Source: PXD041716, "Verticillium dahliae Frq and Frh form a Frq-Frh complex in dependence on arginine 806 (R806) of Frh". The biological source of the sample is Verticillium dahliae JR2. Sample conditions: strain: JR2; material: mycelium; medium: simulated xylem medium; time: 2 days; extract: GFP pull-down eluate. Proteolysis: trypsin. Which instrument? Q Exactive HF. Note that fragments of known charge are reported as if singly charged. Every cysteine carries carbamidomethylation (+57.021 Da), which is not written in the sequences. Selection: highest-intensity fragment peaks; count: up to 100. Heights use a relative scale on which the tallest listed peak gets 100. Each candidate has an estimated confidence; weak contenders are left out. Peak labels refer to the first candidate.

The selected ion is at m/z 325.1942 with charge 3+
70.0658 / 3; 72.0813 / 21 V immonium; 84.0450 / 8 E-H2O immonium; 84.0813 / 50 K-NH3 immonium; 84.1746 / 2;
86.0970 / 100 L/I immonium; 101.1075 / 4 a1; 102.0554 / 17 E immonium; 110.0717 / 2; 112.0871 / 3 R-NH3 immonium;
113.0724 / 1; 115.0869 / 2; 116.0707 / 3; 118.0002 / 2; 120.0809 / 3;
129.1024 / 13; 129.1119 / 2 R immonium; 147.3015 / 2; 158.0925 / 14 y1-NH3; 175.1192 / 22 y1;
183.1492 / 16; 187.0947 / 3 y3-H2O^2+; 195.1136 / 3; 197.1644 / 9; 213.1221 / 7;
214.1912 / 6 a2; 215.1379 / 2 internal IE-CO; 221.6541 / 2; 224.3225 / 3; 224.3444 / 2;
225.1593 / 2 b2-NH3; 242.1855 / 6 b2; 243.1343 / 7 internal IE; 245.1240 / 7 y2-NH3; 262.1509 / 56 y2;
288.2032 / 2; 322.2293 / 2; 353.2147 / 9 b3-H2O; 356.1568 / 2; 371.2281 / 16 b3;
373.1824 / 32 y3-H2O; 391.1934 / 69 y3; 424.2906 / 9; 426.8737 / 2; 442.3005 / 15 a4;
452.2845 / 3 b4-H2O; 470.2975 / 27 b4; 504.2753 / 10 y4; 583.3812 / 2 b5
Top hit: KIEVLESR
Estimated confidence: 99%
Monoisotopic mass: 972.5604 Da
Mass error: +0.4 ppm
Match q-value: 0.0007
Order taken from the database: K1-I2